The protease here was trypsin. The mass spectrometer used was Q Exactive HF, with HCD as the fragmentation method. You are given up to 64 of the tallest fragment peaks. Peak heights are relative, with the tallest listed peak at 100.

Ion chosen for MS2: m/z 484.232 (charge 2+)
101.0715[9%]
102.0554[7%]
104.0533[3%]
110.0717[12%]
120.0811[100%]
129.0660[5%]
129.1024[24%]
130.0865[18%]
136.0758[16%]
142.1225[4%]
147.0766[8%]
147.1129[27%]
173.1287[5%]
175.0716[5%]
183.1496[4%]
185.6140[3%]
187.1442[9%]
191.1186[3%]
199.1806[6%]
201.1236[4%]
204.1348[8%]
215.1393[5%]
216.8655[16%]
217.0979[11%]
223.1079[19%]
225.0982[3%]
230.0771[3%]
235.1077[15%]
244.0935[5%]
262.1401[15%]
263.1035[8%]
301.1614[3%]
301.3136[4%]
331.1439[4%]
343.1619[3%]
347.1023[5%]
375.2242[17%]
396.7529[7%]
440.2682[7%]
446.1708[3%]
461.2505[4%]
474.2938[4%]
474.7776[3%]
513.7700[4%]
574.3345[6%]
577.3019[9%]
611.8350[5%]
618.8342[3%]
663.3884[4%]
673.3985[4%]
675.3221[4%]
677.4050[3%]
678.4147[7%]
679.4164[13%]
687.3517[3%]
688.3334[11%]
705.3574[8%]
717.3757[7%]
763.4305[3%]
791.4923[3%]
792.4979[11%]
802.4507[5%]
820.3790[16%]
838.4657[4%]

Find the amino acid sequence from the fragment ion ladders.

Precursor m/z 484.232, charge 2+, neutral mass 966.449 Da.

y ladder, starting at 19.018 for water plus a proton, read from the C-terminus:
y1 147.1129: +128.0951 = K
y2 262.1401: +115.0272 = D
y3 375.2242: +113.0841 = L/I
y4 474.2938: +99.0696 = V
y5 577.3019: +103.0081 = C
y6 705.3574: +128.0555 = Q
y7 820.3790: +115.0216 = D
Between the last y ion and the whole peptide (MH+): 147.08 = F

Match = FDQCVLDK, mass (calc.) = 966.448 Da. The steps do not tell L from I, so the letters chosen there are not shown by the ladders.

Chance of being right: 99%
Identified fragments: 101.0715 is imm Q | 120.0811 is imm F | 129.1024 is y1-H2O | 130.0865 is y1-NH3 | 147.1129 is y1 | 235.1077 is a2 | 244.0935 is internal DQ | 262.1401 is y2 | 263.1035 is b2 | 331.1439 is internal QCV | 347.1023 is internal DQC | 375.2242 is y3 | 446.1708 is internal DQCV | 474.2938 is y4 | 577.3019 is y5 | 687.3517 is y6-H2O | 688.3334 is y6-NH3 | 705.3574 is y6 | 820.3790 is y7